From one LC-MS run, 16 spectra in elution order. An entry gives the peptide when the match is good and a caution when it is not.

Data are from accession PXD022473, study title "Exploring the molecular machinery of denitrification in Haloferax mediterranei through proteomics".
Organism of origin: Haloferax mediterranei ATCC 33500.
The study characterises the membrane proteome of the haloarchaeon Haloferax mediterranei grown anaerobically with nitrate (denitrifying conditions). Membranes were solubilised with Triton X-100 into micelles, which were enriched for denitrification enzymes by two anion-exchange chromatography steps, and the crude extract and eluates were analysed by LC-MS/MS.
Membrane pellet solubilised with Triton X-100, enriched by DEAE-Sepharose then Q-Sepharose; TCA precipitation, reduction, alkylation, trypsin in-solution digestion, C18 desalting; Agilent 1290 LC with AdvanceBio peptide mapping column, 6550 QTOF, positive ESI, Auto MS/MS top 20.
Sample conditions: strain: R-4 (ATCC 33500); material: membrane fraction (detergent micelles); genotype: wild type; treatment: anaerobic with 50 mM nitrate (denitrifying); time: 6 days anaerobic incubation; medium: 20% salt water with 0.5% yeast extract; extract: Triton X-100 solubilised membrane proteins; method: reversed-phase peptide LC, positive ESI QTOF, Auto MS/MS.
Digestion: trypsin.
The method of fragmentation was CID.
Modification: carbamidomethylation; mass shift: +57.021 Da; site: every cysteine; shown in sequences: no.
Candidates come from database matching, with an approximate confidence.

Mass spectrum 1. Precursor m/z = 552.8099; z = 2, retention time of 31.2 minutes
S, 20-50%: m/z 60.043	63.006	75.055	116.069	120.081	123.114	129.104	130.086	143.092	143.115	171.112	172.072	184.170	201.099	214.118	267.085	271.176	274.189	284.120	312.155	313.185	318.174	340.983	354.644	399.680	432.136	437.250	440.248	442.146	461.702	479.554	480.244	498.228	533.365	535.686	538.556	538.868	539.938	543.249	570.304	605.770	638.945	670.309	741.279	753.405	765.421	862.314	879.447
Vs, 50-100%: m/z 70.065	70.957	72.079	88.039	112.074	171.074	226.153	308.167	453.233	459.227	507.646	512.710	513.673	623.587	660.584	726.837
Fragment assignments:
318.174,y3
879.447,y8
226.153,b2
440.248,b4
129.104,y1-18
130.086,y1-17
480.244,y9-17^2
313.185,a3
70.065,immonium P
72.079,immonium V
88.039,immonium D
120.081,immonium F
Putative peptide: KPDVFTVNGK
ID confidence: 80%
Other contenders: another sequence or form, probability 20%

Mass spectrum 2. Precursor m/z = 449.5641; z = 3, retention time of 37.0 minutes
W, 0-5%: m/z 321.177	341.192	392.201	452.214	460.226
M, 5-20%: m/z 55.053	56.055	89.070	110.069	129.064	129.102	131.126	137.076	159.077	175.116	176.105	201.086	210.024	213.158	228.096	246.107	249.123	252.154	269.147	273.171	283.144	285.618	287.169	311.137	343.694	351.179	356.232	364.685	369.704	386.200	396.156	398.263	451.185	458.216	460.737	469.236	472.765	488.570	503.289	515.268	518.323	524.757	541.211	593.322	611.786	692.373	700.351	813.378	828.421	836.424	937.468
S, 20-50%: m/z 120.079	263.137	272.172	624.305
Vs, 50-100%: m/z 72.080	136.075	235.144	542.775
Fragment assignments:
175.116,y1
272.172,y2
692.373,y5
836.424,y7
937.468,y8
469.236,y8^2
542.775,y9^2
624.305,y10^2
263.137,b2
460.226,y8-18^2
392.201,b3-18
235.144,a2
159.077,internal TG
228.096,internal TGS-18
246.107,internal TGS
249.123,internal FT
283.144,internal YF-28
311.137,internal YF
72.080,immonium V
120.079,immonium F
136.075,immonium Y
137.076,immonium Y+i
Putative peptide: VYFTGSYKEPR
ID confidence: 99%
Other contenders: -
Chemical formula: C63H91N15O18 | Mass error: +2.8 ppm | Taxon: Haloferax mediterranei

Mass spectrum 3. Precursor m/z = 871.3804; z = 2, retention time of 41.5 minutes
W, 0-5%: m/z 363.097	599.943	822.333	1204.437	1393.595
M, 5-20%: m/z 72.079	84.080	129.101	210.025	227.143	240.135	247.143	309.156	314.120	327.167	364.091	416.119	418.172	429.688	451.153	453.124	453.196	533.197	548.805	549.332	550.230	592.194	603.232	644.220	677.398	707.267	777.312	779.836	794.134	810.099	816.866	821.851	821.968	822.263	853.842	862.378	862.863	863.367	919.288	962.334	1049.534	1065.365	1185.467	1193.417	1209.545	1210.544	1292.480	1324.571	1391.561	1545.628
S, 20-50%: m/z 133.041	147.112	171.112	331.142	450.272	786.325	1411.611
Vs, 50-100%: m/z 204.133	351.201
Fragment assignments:
147.112,y1
204.133,y2
351.201,y3
450.272,y4
549.332,y5
677.398,y6
1049.534,y9
1209.545,y10
1324.571,y11
1411.611,y12
786.325,y13^2
821.851,y14^2
171.112,b2
331.142,b3
418.172,b4
533.197,b5
822.263,b7
1065.365,b9
1193.417,b10
1292.480,b11
1391.561,b12
129.101,y1-18
1393.595,y12-18
777.312,y13-18^2
919.288,b8-17
862.378,precursor-18^2
862.863,precursor-17^2
247.143,internal VF
363.097,internal CSD
72.079,immonium V
84.080,immonium K-17
133.041,immonium C(cam)
863.367,precursor-17^2+i
1210.544,y10+i
Putative peptide: VACSDCENEQVVFGK
ID confidence: 99%
Other contenders: -
Chemical formula: C71H112N20O27S2 | Mass error: +0.9 ppm | Taxon: Haloferax mediterranei

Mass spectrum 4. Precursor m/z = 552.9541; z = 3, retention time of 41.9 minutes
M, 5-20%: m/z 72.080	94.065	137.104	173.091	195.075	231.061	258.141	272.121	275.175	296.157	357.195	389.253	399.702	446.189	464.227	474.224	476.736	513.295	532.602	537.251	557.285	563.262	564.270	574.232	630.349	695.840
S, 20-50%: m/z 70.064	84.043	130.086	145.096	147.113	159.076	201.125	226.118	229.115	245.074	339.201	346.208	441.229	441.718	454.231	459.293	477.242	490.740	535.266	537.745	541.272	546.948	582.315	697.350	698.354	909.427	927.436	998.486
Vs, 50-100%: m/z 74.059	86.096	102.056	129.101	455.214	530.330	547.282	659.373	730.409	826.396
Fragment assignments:
147.113,y1
74.059,y1^2
275.175,y2
346.208,y3
459.293,y4
530.330,y5
659.373,y6
730.409,y7
582.315,b5
697.350,b6
826.396,b7
927.436,b8
464.227,b8^2
998.486,b9
564.270,b10^2
129.101,y1-18
130.086,y1-17
258.141,y2-17
513.295,y5-17
357.195,y7-17^2
909.427,b8-18
455.214,b8-18^2
490.740,b9-18^2
546.948,precursor-18^3
547.282,precursor-17^3
145.096,internal TA-28
173.091,internal TA
226.118,internal PQ
231.061,internal DD
339.201,internal PQL
454.231,internal PQLD
70.064,immonium P
84.043,immonium E-18
86.096,immonium L/I
102.056,immonium E
Putative peptide: KPQLDDETAEALAQK
ID confidence: 99%
Other contenders: -
Chemical formula: C70H117N19O27 | Mass error: +2.3 ppm | Taxon: Haloferax mediterranei

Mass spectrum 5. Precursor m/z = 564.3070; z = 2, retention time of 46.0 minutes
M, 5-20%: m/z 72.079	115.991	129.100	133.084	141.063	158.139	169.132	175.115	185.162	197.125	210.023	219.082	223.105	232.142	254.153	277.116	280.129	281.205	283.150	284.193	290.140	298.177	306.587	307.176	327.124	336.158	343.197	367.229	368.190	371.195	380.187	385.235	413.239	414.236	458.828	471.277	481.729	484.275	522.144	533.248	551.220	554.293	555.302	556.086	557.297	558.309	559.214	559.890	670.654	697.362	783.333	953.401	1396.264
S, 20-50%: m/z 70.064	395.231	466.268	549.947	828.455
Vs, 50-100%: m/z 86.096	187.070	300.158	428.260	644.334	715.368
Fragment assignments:
232.142,y2
428.260,y4
557.297,y5
644.334,y6
715.368,y7
828.455,y8
471.277,y9^2
187.070,b2
300.158,b3
413.239,b4
484.275,b5
697.362,y7-18
395.231,b4-18
466.268,b5-18
555.302,precursor-18^2
70.064,immonium P
72.079,immonium V
86.096,immonium L/I
Putative peptide: EGLLASEPVGR
ID confidence: 99%
Other contenders: -
Chemical formula: C48H82N14O17 | Mass error: +1.1 ppm | Taxon: Haloferax mediterranei

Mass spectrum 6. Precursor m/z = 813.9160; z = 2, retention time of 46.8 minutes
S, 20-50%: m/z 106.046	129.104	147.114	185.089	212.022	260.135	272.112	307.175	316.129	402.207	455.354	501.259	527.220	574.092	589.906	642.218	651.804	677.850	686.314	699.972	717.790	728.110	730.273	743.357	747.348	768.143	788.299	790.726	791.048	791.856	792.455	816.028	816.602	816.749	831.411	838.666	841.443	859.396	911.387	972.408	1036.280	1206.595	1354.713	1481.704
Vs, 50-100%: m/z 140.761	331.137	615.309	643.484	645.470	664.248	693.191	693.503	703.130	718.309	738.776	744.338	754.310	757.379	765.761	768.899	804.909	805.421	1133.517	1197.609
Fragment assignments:
147.114,y1
841.443,y9
1197.609,y12
757.379,y15^2
331.137,b3
527.220,b5-18
804.909,precursor-18^2
Putative peptide: LCGVDQLHTGTAGLGK
ID confidence: 90%
Other contenders: -
Chemical formula: C68H115N21O23S | Mass error: -1.3 ppm | Taxon: Haloferax mediterranei

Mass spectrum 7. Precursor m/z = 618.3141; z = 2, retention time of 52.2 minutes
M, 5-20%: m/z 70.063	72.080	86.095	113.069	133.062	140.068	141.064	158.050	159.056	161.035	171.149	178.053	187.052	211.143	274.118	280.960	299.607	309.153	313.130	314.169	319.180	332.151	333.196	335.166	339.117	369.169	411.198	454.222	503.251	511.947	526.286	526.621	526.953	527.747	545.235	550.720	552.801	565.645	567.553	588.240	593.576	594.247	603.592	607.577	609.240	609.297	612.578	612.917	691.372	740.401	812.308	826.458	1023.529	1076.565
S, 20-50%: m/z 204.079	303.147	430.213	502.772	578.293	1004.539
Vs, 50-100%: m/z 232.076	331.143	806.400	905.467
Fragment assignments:
578.293,y6
691.372,y7
806.400,y8
905.467,y9
1004.539,y10
502.772,y10^2
232.076,b2
331.143,b3
430.213,b4
545.235,b5
313.130,b3-18
204.079,a2
303.147,a3
609.297,precursor-18^2
211.143,internal IP
314.169,internal VVD
70.063,immonium P
72.080,immonium V
86.095,immonium L/I
Putative peptide: CAVVDIPYGGGK
ID confidence: 90%
Other contenders: -
Chemical formula: C54H86N14O17S | Mass error: +9.7 ppm | Taxon: Haloferax mediterranei

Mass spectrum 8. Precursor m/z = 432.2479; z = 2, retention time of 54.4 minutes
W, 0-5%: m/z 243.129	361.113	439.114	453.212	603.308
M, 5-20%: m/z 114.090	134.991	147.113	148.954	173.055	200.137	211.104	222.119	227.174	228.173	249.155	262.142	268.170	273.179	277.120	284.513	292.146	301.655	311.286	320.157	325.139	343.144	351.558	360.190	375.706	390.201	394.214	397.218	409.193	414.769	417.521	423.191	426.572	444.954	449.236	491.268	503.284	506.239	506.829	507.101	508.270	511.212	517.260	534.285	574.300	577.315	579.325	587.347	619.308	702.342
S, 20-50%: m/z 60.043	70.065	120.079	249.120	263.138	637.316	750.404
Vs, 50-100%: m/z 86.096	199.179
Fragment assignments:
147.113,y1
262.142,y2
508.270,y4
637.316,y5
750.404,y6
375.706,y6^2
227.174,b2
619.308,y5-18
199.179,a2
86.096,immonium L/I
120.079,immonium F
Putative peptide: ILEVFDK
ID confidence: 98%
Other contenders: -
Chemical formula: C41H66N8O12 | Mass error: +1.4 ppm | Taxon: Haloferax mediterranei

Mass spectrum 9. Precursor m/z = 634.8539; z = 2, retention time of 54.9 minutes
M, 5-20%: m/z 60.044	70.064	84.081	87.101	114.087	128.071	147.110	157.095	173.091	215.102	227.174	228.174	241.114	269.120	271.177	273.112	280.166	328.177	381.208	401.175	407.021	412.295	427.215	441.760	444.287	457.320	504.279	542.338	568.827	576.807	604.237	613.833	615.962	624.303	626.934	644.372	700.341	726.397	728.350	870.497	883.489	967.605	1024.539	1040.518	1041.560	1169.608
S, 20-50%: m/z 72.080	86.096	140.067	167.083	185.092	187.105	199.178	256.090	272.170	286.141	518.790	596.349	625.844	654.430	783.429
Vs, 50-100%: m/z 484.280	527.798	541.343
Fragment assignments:
444.287,y4
541.343,y5
654.430,y6
870.497,y8
484.280,y9^2
527.798,y10^2
1169.608,y11
215.102,b2
728.350,b7
518.790,y10-18^2
576.807,y11-17^2
187.105,a2
625.844,precursor-18^2
157.095,internal SP-28
185.092,internal SP
427.215,internal PSEL
60.044,immonium S
70.064,immonium P
72.080,immonium V
86.096,immonium L/I
Putative peptide: VDSPSELPAVVR
ID confidence: 90%
Other contenders: -
Chemical formula: C55H93N15O19 | Mass error: +12.6 ppm

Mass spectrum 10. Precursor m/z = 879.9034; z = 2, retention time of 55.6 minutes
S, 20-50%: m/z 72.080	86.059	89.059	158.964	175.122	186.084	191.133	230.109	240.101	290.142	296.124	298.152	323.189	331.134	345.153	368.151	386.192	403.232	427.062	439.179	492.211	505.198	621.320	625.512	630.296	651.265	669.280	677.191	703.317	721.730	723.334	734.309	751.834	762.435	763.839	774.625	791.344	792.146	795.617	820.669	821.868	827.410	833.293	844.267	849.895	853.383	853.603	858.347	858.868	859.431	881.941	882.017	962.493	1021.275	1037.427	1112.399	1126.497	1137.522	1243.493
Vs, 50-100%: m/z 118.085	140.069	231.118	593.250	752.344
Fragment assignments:
175.122,y1
290.142,y2
403.232,y3
240.101,b2
368.151,b3
669.280,b6
1243.493,b12
751.834,y14-17^2
651.265,b6-18
Putative peptide: (-17.03)-QQQATEEAESTGLLDR
ID confidence: 90%
Other contenders: -
Chemical formula: C71H115N21O31 | Mass error: -8.3 ppm | Taxon: Haloferax mediterranei

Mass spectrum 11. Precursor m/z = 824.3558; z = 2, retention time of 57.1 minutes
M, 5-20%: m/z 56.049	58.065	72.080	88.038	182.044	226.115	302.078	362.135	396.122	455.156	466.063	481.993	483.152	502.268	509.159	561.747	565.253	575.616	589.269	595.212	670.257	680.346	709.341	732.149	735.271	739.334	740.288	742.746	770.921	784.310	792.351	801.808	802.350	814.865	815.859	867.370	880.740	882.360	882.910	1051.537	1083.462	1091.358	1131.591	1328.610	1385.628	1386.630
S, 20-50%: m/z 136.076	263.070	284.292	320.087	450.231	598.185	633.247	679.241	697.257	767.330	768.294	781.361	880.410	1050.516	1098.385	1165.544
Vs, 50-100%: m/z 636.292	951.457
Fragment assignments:
450.231,y4
565.253,y5
636.292,y6
767.330,y7
880.410,y8
951.457,y9
1050.516,y10
1165.544,y11
1328.610,y12
1385.628,y13
263.070,b2
320.087,b3
483.152,b4
598.185,b5
697.257,b6
768.294,b7
1083.462,b10
302.078,b3-18
633.247,b6-64
679.241,b6-18
88.038,a1
455.156,a4
740.288,a7
792.351,precursor-64^2
72.080,immonium V
136.076,immonium Y
1386.630,y13+i
Putative peptide: DM(+15.99)GYDVALMADSTSR
ID confidence: 99%
Other contenders: -
Chemical formula: C66H106N18O27S2 | Mass error: +3.3 ppm | Taxon: Haloferax mediterranei

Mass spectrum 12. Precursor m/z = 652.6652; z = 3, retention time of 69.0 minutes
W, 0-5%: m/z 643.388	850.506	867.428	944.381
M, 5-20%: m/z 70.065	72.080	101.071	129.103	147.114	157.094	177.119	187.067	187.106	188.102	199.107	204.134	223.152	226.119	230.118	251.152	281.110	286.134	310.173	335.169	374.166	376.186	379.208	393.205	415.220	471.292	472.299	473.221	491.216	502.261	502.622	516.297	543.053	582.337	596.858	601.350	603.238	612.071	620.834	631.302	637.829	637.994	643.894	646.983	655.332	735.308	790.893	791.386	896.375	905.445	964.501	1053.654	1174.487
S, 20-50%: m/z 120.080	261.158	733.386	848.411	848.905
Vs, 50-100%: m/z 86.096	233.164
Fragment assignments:
147.114,y1
310.173,y2
964.501,y8
733.386,y12^2
790.893,y13^2
848.411,y14^2
261.158,b2
376.186,b3
491.216,b4
905.445,b15^2
129.103,y1-18
233.164,a2
646.983,precursor-17^3
655.332,internal PDTEVI
70.065,immonium P
72.080,immonium V
86.096,immonium L/I
120.080,immonium F
848.905,y14^2+i
Putative peptide: FIDDPEFKPDTEVIYK
ID confidence: 90%
Other contenders: -
Chemical formula: C92H134N18O29 | Mass error: +8.9 ppm | Taxon: Haloferax mediterranei

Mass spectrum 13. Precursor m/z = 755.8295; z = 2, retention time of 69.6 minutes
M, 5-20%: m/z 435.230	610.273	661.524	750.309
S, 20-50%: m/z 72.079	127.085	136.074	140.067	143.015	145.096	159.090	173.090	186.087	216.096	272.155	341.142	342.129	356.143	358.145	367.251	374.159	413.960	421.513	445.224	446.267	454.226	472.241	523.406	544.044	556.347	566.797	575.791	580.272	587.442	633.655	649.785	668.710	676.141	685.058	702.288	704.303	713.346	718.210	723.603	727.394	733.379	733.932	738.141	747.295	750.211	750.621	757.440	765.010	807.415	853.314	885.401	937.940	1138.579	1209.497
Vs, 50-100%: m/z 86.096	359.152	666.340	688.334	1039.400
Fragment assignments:
853.314,y7
1039.400,y8
1209.497,y10
173.090,b2
359.152,b4
341.142,b4-18
454.226,b5-18
145.096,a2
86.096,immonium L/I
159.090,immonium W
Putative peptide: ATEGLWDEFGDDR
ID confidence: 90%
Other contenders: -
Chemical formula: C65H91N17O25 | Mass error: +4.8 ppm | Taxon: Haloferax mediterranei

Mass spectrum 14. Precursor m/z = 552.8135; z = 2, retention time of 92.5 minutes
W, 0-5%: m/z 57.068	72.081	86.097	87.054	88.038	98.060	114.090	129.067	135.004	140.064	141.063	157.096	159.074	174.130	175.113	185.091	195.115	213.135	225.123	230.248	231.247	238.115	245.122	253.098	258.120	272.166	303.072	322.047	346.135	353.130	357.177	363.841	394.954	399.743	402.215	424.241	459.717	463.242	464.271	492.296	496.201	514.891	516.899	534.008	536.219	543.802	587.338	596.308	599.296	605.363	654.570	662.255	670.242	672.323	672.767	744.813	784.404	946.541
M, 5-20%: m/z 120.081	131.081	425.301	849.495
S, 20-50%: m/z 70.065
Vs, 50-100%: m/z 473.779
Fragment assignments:
492.296,y4
849.495,y7
946.541,y8
473.779,y8^2
159.074,b2
238.115,b3-18
131.081,a2
543.802,precursor-18^2
157.096,internal SP-28
185.091,internal SP
70.065,immonium P
86.097,immonium L/I
120.081,immonium F
Putative peptide: ASPPFLGFLR
ID confidence: 80%
Other contenders: another sequence or form, probability 20%

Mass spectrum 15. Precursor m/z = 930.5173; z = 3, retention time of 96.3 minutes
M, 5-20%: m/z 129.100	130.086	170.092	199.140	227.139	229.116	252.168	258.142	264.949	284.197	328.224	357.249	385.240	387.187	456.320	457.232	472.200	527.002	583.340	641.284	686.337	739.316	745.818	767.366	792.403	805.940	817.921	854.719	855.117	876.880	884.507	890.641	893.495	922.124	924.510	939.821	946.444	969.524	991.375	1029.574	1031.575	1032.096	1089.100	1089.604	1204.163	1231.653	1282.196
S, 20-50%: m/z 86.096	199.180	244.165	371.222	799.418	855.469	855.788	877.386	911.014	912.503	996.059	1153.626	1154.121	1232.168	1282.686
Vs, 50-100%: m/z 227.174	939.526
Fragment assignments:
244.165,y2
357.249,y3
583.340,y5
805.940,y14^2
911.014,y16^2
939.526,y17^2
996.059,y18^2
1031.575,y19^2
1089.100,y20^2
1153.626,y21^2
1231.653,y23^2
1282.196,y24^2
227.174,b2
328.224,b3
385.240,b4
799.418,b8
912.503,b9
969.524,b10
129.100,y1-18
130.086,y1-17
227.139,y2-17
199.180,a2
884.507,a9
924.510,precursor-18^3
229.116,internal VE
258.142,internal TGV
387.187,internal TGVE
86.096,immonium L/I
1089.604,y20^2+i
1154.121,y21^2+i
Putative peptide: IITGVEDAIGPIARPEQVVFTPELPK
ID confidence: 99%
Other contenders: -
Chemical formula: C128H209N31O38 | Mass error: -2.7 ppm | Taxon: Haloferax mediterranei

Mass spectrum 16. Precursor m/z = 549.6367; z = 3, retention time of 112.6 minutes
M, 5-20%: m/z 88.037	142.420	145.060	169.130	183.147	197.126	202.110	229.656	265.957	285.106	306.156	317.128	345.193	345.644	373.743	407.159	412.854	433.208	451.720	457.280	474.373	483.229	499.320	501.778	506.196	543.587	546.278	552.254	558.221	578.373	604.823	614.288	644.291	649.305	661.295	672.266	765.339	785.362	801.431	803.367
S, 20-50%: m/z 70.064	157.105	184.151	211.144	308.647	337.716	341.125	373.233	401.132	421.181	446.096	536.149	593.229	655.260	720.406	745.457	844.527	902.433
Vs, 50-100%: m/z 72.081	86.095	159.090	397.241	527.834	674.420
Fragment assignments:
674.420,y6
337.716,y6^2
745.457,y7
373.233,y7^2
844.527,y8
527.834,y10^2
506.196,b4
593.229,b5
803.367,b7
902.433,b8
341.125,b3-18
672.266,b6-18
785.362,b7-18
145.060,a2
183.147,internal PL-28
197.126,internal PV
211.144,internal PL
397.241,internal SPLV
421.181,internal WFS
457.280,internal PVFI
70.064,immonium P
72.081,immonium V
86.095,immonium L/I
159.090,immonium W
Putative peptide: GDWFSPLVAPVFIAK
ID confidence: 90%
Other contenders: -
Chemical formula: C82H119N17O19 | Mass error: +0.9 ppm | Taxon: Haloferax mediterranei